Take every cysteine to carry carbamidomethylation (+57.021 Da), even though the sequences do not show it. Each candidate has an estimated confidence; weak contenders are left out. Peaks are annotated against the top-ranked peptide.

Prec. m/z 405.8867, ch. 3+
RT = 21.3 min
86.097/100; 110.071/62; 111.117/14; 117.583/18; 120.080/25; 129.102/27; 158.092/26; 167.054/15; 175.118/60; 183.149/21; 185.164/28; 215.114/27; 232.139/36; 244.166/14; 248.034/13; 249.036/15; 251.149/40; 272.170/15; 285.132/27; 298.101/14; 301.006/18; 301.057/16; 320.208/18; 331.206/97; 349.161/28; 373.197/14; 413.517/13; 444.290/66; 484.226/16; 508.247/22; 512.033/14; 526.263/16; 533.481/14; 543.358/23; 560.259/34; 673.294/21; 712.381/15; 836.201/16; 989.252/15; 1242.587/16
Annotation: imm L/I 86.10, imm H 110.07, y1-NH3 158.09, y1 175.12, y2-NH3 215.11, y2 232.14, b2 251.15, y3 331.21, y4 444.29, b5-H2O 508.25, b5 526.26, y5 543.36, b6 673.29
Ranking:
  LHSTSM[Oxidation]VLVGR: secure, 99%
Molecular formula: C51H90N16O16S; Theoretical neutral mass: 1214.6441 Da; Share of listed intensity explained: 55%; Bonds covered: 7 of 10; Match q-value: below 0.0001; From protein: Precorrin-4 C(11)-methyltransferase (cobM, A0A0K2GAQ3); Residues: 216-226; Protein's organism: Nitrospira moscoviensis

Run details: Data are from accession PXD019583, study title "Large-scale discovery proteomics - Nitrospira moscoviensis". Organism of origin: Nitrospira moscoviensis. Soluble proteins: bead/sonication lysis, TCA precipitation, urea, DTT/IAM, trypsin, high pH RP fractionation (8 fractions). Membranes: French press, ultracentrifugation, DDM solubilisation, LysC/trypsin/chymotrypsin digests, Oasis HLB. Nano-LC DDA on Q Exactive Plus, duplicate injections. Recorded for this sample: run type: fraction series; strain: M-1; genome: NZ_CP011801.1; material: cells; medium: NOB mineral salts medium with nitrite; setting: membrane bioreactor, steady state; extract: soluble protein fraction, high pH reversed-phase fractionated; fraction: high pH fraction 6. Protein digestion was performed with trypsin.